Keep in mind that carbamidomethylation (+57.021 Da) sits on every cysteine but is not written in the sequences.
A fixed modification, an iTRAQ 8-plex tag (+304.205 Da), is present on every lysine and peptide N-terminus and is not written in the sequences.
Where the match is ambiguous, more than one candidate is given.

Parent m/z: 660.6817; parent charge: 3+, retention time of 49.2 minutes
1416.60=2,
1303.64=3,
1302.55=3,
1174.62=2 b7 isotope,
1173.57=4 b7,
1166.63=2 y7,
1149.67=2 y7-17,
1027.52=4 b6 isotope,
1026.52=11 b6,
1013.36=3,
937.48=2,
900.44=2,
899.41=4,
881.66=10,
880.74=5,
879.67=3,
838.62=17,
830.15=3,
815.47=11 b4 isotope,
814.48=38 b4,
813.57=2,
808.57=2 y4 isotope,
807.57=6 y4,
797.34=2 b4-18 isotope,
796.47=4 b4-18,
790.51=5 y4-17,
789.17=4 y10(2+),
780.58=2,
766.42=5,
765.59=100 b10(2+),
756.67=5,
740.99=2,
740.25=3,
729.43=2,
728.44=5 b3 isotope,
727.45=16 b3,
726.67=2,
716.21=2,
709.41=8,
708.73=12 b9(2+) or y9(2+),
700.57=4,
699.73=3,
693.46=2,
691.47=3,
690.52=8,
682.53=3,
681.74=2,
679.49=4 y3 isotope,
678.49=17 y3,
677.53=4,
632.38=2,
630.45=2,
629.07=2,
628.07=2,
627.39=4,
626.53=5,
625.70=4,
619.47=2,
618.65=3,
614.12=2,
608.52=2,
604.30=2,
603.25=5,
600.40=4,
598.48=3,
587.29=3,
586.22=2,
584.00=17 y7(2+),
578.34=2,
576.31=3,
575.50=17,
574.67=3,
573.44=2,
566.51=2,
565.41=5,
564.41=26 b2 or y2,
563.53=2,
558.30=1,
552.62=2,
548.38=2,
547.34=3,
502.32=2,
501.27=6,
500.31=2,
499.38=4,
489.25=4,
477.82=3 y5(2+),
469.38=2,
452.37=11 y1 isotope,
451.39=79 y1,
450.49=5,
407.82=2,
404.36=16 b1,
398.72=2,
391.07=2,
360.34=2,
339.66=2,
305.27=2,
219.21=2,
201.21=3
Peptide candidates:
#1 VCYSPDFENLK: confident
Modifications: only the fixed ones; Chemical formula: C75[13C]14H138N20[15N]2O26S; Theoretical neutral mass: 1979.0284 Da; Intensity explained: 62%; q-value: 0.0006; Neutral mass: 1979.023 Da

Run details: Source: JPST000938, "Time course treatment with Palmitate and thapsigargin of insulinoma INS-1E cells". The sample material stems from Rattus rattus. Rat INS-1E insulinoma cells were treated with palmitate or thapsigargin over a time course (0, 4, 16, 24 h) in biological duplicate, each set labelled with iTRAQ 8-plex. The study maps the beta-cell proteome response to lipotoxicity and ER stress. Sample conditions: material: INS-1E insulinoma cells; strain: INS-1E. Proteins were cut into peptides with trypsin. Fragmentation: CID; instrument: LTQ Orbitrap Velos. Fragment tolerance: 0.5 m/z.